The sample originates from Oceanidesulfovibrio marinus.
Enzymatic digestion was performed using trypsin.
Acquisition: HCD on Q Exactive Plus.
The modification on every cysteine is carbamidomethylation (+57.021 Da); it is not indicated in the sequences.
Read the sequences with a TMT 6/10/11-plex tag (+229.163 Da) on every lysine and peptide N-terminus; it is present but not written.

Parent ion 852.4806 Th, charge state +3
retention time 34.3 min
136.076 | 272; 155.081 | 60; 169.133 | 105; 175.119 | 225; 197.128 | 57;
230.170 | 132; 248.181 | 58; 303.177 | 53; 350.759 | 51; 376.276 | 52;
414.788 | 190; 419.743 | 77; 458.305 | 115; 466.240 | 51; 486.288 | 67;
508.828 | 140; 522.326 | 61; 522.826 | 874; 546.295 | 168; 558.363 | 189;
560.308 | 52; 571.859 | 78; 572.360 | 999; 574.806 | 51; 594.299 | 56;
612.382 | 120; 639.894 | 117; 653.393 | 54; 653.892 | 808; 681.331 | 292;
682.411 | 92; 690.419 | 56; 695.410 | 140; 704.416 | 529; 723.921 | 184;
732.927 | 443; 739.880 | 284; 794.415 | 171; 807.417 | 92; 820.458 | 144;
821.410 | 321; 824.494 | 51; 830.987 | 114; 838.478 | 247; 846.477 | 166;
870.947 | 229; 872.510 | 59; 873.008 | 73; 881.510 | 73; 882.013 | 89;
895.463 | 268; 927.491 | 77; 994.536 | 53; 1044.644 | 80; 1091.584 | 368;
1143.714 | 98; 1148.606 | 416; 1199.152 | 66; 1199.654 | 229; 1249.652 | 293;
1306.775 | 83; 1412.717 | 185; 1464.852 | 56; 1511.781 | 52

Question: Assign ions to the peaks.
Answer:
- y(1), 175.119
- y(2), 303.177
- y(3), 466.240
- y(4), 594.299
- y(5), 681.331
- y(6), 794.415
- y(7), 895.463
- y(8), 994.536
- y(9), 1091.584
- y(9)^2+, 546.295
- y(10), 1148.606
- y(10)^2+, 574.806
- y(11), 1249.652
- y(12), 1412.717
- y(13), 1511.781
- b(2)^2+, 350.759
- b(3)^2+, 414.788
- b(4)^2+, 458.305
- b(5), 1044.644
- b(5)^2+, 522.826
- b(6), 1143.714
- b(6)^2+, 572.360
- b(7), 1306.775
- b(7)^2+, 653.892
- b(8)^2+, 704.416
- b(9), 1464.852
- b(9)^2+, 732.927
- b(11)^2+, 830.987
- b(12)^2+, 881.510
- b(8)-18^2+, 695.410
- b(9)-18^2+, 723.921
- b(12)-18^2+, 872.510
- precursor-18^3+, 846.477
- int. GP, 155.081
- int. PV-28, 169.133
- int. PV, 197.128
- imm Y, 136.076
- cleaved tag, 230.170
- b(12)-18^2+ isotope, 873.008
- b(12)^2+ isotope, 882.013

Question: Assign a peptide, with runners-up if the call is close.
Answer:
- KLQSEVYTGPVTISQYQR [99%]

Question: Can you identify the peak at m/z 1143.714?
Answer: Ion: b(6). m/z: 1143.714. Corresponds to the first 6 residues (KLQSEV), charge 1+.